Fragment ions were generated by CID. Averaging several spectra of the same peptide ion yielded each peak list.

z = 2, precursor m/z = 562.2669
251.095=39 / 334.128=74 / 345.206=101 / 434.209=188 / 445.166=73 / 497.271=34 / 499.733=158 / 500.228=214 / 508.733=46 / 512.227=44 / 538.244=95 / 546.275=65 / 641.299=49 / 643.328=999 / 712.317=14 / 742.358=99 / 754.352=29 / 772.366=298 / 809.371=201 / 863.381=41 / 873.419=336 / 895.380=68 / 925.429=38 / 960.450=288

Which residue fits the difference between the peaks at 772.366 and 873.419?
The two peaks differ by 101.053; this matches threonine (T), residue mass 101.048.

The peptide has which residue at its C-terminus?
Lysine (K).

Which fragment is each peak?
- y3, 345.206
- y5, 546.275
- y6, 643.328
- y7, 772.366
- y8, 873.419
- y9, 960.450
- b2, 251.095
- y7-H2O, 754.352
- b3-H2O, 334.128

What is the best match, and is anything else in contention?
{"YSTEPSNPTK": "firm"}

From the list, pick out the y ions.
y3, y5, y6, y7, y8 and y9.

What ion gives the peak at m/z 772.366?
The signal at m/z 772.366 is annotated y7: the last 7 residues (EPSNPTK), charge 1+.